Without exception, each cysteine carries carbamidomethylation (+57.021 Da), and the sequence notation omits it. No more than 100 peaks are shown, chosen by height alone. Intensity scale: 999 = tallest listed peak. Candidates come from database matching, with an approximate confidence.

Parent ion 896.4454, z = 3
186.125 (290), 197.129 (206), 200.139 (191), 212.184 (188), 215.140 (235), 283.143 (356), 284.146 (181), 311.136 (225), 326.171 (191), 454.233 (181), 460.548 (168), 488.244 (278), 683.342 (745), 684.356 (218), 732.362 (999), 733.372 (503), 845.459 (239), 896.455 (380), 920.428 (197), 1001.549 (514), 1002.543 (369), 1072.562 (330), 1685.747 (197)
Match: FYVTEDDFVVLASEAGVLPFPESR, 90%
Modifications: none; Chemical formula: C125H183N27O39; Calculated mass: 2686.3166 Da; Mass error: -0.8 ppm; Bonds covered: 6 of 23; Source protein: Glutamate synthase [NADPH] large chain (gltB, Q1LI91); Position in protein: 432-455; Neutral mass: 2686.314 Da; Stretches of unproven order: F1-Y2, V3-E14, G16-V17, P19-F20, P21-R24
Identified fragments: 488.244 = y4 | 732.362 = y6 | 845.459 = y7 | 1001.549 = y9 | 1072.562 = y10 | 311.136 = b2 | 283.143 = a2 | 733.372 = y6 iso1

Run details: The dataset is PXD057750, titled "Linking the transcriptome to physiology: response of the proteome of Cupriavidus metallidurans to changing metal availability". The sample material stems from Cupriavidus metallidurans CH34. Recorded for this sample: medium: Tris-buffered mineral salt medium with sodium gluconate. Digest: trypsin. The instrument was Orbitrap Exploris 480, and the fragmentation method was HCD.